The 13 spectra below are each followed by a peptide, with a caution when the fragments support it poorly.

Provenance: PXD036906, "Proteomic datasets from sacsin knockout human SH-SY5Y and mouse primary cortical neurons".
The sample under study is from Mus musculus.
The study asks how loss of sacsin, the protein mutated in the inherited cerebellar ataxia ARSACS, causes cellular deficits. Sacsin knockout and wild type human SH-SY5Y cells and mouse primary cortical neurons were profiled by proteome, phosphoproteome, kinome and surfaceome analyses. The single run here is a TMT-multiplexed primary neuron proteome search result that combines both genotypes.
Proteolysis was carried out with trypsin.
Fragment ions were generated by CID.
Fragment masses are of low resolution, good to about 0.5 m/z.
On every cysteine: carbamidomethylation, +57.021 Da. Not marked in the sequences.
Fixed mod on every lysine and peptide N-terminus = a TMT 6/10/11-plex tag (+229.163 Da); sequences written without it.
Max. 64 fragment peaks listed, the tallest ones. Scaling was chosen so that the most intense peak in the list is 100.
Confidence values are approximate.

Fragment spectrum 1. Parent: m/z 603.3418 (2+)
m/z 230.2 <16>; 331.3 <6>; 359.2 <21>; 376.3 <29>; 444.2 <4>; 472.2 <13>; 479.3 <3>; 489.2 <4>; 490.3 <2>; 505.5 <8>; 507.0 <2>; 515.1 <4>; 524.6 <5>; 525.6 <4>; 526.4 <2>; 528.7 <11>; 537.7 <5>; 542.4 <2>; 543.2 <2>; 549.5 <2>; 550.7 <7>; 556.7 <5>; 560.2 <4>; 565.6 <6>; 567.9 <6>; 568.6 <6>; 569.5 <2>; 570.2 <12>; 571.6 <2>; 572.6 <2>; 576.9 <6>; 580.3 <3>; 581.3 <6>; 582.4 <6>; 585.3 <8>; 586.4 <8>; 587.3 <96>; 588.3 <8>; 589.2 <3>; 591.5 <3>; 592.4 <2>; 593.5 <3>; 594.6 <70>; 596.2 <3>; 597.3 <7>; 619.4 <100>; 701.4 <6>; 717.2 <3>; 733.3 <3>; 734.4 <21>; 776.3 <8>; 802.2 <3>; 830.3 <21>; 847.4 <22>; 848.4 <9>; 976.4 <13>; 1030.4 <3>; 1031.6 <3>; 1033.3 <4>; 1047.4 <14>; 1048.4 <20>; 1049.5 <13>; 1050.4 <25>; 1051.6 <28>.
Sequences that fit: no peptide assigned

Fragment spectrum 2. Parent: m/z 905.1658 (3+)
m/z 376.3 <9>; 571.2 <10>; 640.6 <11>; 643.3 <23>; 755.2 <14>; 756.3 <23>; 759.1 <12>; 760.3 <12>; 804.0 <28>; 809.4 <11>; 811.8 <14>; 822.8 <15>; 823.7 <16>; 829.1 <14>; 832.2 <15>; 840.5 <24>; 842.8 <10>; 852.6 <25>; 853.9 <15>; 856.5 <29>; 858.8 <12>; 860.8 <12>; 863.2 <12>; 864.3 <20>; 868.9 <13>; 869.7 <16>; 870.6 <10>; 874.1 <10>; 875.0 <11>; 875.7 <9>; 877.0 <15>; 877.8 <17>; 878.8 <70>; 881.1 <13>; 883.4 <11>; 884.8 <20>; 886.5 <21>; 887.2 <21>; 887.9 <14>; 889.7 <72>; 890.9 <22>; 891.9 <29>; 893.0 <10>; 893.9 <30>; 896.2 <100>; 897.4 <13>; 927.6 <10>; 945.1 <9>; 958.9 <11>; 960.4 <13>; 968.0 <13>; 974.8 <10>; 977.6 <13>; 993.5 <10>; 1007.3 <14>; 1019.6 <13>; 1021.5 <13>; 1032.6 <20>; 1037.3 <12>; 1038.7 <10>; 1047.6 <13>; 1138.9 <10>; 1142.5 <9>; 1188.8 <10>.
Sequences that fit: no reliable match

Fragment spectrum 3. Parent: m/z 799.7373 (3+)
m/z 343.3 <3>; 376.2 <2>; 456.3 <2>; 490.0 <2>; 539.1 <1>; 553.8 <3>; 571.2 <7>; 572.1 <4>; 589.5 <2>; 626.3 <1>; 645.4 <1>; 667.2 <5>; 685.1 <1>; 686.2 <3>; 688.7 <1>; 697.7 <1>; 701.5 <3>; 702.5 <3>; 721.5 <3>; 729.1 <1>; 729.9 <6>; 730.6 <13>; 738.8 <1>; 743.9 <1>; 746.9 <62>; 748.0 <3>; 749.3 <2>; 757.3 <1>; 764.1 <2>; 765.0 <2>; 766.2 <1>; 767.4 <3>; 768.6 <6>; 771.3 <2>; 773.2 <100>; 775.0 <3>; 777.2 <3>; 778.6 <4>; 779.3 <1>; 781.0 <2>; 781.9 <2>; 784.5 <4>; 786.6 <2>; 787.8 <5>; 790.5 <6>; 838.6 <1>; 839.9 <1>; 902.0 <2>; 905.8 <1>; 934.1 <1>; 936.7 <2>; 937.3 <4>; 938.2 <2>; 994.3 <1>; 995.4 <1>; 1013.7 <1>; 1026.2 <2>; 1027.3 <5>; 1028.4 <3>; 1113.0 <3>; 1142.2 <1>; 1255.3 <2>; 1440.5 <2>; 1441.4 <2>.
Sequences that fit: unknown

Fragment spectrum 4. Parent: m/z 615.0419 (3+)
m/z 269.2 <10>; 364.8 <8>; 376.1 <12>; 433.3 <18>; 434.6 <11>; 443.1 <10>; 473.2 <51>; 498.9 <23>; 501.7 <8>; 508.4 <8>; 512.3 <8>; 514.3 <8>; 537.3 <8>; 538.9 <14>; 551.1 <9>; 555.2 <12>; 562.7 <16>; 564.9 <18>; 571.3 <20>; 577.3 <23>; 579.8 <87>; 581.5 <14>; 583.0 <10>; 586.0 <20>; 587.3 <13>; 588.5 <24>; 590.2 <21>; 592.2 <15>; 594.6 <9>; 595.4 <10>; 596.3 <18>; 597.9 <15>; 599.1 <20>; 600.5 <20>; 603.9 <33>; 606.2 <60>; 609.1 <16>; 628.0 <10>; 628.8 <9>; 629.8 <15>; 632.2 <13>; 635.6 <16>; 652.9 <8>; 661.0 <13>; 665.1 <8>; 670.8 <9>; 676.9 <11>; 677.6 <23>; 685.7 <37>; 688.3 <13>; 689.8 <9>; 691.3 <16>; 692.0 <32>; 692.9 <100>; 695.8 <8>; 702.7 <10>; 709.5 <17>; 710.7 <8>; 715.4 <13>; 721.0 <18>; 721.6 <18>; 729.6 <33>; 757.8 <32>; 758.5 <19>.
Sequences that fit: unassigned

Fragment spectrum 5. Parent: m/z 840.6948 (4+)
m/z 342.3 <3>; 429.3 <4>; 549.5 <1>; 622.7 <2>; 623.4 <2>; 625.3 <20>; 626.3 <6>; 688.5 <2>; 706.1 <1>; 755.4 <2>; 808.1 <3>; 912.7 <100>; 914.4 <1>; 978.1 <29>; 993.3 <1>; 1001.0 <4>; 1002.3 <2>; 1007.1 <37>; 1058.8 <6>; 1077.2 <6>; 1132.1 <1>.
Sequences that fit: no confident match

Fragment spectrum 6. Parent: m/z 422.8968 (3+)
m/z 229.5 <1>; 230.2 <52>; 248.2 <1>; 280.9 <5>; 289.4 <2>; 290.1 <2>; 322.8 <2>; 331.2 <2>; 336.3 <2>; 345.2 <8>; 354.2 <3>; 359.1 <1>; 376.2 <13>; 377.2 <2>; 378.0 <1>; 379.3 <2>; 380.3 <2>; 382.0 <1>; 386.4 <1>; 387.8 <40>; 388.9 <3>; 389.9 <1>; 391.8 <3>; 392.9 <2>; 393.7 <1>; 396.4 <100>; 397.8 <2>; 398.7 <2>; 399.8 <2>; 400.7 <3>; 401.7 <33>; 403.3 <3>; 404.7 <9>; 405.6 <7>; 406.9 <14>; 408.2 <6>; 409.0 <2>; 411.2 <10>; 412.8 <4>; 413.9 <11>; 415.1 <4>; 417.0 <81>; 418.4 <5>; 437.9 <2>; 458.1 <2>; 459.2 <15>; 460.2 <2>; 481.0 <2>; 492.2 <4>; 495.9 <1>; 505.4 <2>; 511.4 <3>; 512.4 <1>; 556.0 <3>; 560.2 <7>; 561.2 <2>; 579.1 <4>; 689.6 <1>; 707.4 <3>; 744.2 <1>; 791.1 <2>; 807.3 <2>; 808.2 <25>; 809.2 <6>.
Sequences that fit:
1) DNTPSM[Oxidation]K [toss-up]
Fragment annotation:
m/z 229.5 <1> [none]; 230.2 <52> [b2(2+)]; 248.2 <1> [none]; 280.9 <5> [none]; 289.4 <2> [none]; 290.1 <2> [none]; 322.8 <2> [none]; 331.2 <2> [none]; 336.3 <2> [none]; 345.2 <8> [none]; 354.2 <3> [y4(2+)]; 359.1 <1> [none]; 376.2 <13> [y1]; 377.2 <2> [y1+i]; 378.0 <1> [none]; 379.3 <2> [none]; 380.3 <2> [none]; 382.0 <1> [none]; 386.4 <1> [none]; 387.8 <40> [none]; 388.9 <3> [none]; 389.9 <1> [none]; 391.8 <3> [none]; 392.9 <2> [none]; 393.7 <1> [none]; 396.4 <100> [none]; 397.8 <2> [none]; 398.7 <2> [none]; 399.8 <2> [none]; 400.7 <3> [none]; 401.7 <33> [none]; 403.3 <3> [none]; 404.7 <9> [y5(2+)]; 405.6 <7> [none]; 406.9 <14> [none]; 408.2 <6> [none]; 409.0 <2> [none]; 411.2 <10> [none]; 412.8 <4> [none]; 413.9 <11> [none]; 415.1 <4> [none]; 417.0 <81> [prec-18(3+)]; 418.4 <5> [none]; 437.9 <2> [none]; 458.1 <2> [none]; 459.2 <15> [b2]; 460.2 <2> [b2+i]; 481.0 <2> [none]; 492.2 <4> [none]; 495.9 <1> [none]; 505.4 <2> [none]; 511.4 <3> [none]; 512.4 <1> [none]; 556.0 <3> [none]; 560.2 <7> [b3]; 561.2 <2> [b3+i]; 579.1 <4> [none]; 689.6 <1> [none]; 707.4 <3> [y4]; 744.2 <1> [none]; 791.1 <2> [none]; 807.3 <2> [none]; 808.2 <25> [none]; 809.2 <6> [none].

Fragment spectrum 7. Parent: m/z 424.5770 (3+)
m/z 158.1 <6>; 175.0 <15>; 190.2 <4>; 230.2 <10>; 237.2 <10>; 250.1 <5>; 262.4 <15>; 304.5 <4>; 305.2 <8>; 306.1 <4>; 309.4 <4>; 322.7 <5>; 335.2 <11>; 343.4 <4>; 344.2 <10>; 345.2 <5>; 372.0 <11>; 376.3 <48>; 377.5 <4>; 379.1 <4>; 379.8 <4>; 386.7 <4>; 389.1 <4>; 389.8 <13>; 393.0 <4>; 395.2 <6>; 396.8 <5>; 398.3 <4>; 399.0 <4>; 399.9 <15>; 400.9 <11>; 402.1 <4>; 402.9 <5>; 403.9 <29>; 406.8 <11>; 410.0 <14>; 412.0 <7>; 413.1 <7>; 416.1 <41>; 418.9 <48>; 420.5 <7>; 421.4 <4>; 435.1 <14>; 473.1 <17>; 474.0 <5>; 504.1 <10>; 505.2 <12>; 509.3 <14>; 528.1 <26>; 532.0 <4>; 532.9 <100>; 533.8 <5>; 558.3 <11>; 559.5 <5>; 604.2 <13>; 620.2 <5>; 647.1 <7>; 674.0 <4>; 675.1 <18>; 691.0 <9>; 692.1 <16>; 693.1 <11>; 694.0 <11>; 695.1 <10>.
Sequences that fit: unknown

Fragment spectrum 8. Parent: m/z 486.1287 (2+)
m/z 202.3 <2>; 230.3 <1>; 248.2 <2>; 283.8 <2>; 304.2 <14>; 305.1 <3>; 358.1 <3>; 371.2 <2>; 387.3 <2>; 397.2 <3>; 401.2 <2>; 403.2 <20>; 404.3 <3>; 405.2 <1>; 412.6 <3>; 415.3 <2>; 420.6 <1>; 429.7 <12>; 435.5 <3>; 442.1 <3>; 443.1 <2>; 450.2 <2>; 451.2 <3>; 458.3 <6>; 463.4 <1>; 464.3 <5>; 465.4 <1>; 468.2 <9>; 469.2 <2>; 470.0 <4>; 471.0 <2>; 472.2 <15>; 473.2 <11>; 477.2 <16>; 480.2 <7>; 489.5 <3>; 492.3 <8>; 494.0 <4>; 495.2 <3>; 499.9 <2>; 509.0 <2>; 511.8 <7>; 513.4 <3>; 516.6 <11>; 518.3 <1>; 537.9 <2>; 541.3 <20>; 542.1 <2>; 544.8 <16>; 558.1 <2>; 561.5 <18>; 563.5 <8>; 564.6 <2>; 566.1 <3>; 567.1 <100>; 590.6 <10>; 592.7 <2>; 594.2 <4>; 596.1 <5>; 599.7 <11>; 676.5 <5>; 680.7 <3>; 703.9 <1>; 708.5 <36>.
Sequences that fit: unknown

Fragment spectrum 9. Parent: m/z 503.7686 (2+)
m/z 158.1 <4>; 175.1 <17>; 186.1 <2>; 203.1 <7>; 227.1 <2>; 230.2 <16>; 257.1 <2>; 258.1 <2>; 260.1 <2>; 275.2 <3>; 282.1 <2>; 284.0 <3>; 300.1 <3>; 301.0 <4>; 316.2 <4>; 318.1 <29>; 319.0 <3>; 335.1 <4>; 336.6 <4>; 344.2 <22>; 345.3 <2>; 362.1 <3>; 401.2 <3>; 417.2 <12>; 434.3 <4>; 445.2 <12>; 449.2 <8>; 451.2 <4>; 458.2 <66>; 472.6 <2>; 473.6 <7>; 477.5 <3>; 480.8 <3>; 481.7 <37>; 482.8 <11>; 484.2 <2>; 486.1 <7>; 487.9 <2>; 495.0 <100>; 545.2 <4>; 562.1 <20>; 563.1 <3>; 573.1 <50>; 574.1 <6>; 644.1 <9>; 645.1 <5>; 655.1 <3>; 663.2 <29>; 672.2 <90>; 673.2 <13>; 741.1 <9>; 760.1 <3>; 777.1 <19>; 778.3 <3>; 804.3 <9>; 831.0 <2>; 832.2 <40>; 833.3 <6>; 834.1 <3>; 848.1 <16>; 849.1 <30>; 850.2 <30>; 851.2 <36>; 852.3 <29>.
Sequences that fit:
1) NTGAVCR [toss-up]
Fragment annotation:
m/z 158.1 <4> [none]; 175.1 <17> [y1]; 186.1 <2> [none]; 203.1 <7> [none]; 227.1 <2> [none]; 230.2 <16> [none]; 257.1 <2> [none]; 258.1 <2> [none]; 260.1 <2> [none]; 275.2 <3> [none]; 282.1 <2> [none]; 284.0 <3> [none]; 300.1 <3> [none]; 301.0 <4> [none]; 316.2 <4> [a1]; 318.1 <29> [y2-17]; 319.0 <3> [none]; 335.1 <4> [y2]; 336.6 <4> [none]; 344.2 <22> [b1]; 345.3 <2> [none]; 362.1 <3> [none]; 401.2 <3> [none]; 417.2 <12> [a2]; 434.3 <4> [none]; 445.2 <12> [b2]; 449.2 <8> [none]; 451.2 <4> [none]; 458.2 <66> [none]; 472.6 <2> [none]; 473.6 <7> [none]; 477.5 <3> [none]; 480.8 <3> [none]; 481.7 <37> [none]; 482.8 <11> [none]; 484.2 <2> [b3-18]; 486.1 <7> [none]; 487.9 <2> [none]; 495.0 <100> [prec-18(2+)]; 545.2 <4> [none]; 562.1 <20> [y5]; 563.1 <3> [y5+i]; 573.1 <50> [b4]; 574.1 <6> [b4+i]; 644.1 <9> [none]; 645.1 <5> [none]; 655.1 <3> [none]; 663.2 <29> [y6]; 672.2 <90> [b5]; 673.2 <13> [b5+i]; 741.1 <9> [none]; 760.1 <3> [none]; 777.1 <19> [none]; 778.3 <3> [none]; 804.3 <9> [a6]; 831.0 <2> [none]; 832.2 <40> [b6]; 833.3 <6> [b6+i]; 834.1 <3> [none]; 848.1 <16> [none]; 849.1 <30> [none]; 850.2 <30> [none]; 851.2 <36> [none]; 852.3 <29> [none].

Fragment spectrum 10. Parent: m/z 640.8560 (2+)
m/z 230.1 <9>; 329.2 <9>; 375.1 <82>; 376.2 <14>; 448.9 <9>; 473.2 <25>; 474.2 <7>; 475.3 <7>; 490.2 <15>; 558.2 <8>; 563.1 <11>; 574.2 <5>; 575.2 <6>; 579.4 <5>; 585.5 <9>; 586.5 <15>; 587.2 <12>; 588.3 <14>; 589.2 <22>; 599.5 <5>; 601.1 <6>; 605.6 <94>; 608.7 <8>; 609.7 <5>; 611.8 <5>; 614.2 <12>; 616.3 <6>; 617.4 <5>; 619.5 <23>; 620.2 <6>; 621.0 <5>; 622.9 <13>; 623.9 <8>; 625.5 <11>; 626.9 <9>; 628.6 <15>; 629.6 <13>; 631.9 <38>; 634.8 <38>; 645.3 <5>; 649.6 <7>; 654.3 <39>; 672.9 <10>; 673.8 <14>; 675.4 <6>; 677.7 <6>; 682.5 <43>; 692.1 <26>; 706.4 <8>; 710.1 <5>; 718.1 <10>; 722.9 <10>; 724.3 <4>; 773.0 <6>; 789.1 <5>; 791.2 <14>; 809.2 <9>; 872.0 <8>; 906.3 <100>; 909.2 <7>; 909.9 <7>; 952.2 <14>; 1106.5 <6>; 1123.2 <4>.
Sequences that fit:
1) DAYLDVSIR [long shot]
Fragment annotation:
m/z 230.1 <9> [none]; 329.2 <9> [none]; 375.1 <82> [y3]; 376.2 <14> [y3+i]; 448.9 <9> [none]; 473.2 <25> [none]; 474.2 <7> [none]; 475.3 <7> [none]; 490.2 <15> [none]; 558.2 <8> [none]; 563.1 <11> [none]; 574.2 <5> [none]; 575.2 <6> [none]; 579.4 <5> [b3]; 585.5 <9> [none]; 586.5 <15> [none]; 587.2 <12> [none]; 588.3 <14> [none]; 589.2 <22> [y5]; 599.5 <5> [none]; 601.1 <6> [none]; 605.6 <94> [none]; 608.7 <8> [none]; 609.7 <5> [none]; 611.8 <5> [none]; 614.2 <12> [none]; 616.3 <6> [none]; 617.4 <5> [none]; 619.5 <23> [none]; 620.2 <6> [none]; 621.0 <5> [none]; 622.9 <13> [none]; 623.9 <8> [none]; 625.5 <11> [none]; 626.9 <9> [none]; 628.6 <15> [none]; 629.6 <13> [none]; 631.9 <38> [prec-18(2+)]; 634.8 <38> [none]; 645.3 <5> [none]; 649.6 <7> [none]; 654.3 <39> [none]; 672.9 <10> [none]; 673.8 <14> [none]; 675.4 <6> [none]; 677.7 <6> [none]; 682.5 <43> [none]; 692.1 <26> [b4]; 706.4 <8> [none]; 710.1 <5> [none]; 718.1 <10> [none]; 722.9 <10> [none]; 724.3 <4> [none]; 773.0 <6> [none]; 789.1 <5> [none]; 791.2 <14> [none]; 809.2 <9> [none]; 872.0 <8> [none]; 906.3 <100> [b6]; 909.2 <7> [none]; 909.9 <7> [none]; 952.2 <14> [none]; 1106.5 <6> [b8]; 1123.2 <4> [none].

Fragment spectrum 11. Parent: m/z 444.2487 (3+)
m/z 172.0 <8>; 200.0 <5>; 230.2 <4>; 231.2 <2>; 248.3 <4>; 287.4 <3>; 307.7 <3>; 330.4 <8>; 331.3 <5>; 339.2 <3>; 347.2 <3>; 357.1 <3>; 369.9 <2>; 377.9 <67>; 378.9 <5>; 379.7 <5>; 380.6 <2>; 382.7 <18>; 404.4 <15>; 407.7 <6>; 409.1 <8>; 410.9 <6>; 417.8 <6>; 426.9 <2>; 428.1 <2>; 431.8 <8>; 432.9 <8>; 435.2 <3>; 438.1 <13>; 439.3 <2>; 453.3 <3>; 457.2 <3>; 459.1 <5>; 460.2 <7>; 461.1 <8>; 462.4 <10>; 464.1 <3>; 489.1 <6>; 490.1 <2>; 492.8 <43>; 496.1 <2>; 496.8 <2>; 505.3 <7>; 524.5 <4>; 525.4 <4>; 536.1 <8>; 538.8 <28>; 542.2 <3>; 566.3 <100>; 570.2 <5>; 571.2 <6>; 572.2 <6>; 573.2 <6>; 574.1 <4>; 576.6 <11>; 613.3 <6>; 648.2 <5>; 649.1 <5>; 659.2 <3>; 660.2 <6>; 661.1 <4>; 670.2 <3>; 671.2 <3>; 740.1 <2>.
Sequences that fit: no confident match

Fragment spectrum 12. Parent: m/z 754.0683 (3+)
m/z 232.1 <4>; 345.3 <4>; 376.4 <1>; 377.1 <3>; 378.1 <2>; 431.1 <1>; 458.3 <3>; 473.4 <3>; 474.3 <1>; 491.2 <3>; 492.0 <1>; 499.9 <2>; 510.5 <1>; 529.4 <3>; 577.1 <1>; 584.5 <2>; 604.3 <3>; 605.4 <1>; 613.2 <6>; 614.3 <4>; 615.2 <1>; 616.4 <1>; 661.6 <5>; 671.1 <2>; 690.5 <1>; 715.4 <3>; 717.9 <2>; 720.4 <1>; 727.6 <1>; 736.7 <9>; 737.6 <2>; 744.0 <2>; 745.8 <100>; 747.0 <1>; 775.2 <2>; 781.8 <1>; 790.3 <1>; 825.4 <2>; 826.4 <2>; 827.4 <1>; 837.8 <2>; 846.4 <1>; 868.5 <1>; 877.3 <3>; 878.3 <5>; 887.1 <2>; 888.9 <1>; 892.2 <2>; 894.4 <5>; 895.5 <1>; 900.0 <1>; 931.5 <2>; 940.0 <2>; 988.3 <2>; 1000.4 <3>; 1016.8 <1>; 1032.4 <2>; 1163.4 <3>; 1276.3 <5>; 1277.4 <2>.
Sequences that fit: none found

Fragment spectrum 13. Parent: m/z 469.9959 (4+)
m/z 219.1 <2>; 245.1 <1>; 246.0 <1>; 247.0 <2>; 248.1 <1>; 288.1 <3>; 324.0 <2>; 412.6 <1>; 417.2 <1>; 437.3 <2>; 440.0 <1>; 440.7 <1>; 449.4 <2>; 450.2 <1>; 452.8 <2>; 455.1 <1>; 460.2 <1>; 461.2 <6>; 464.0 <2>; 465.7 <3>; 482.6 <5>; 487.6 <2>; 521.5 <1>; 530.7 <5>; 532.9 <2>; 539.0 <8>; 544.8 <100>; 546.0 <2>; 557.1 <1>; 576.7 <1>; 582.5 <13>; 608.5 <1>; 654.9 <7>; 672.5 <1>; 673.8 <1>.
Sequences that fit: no peptide assigned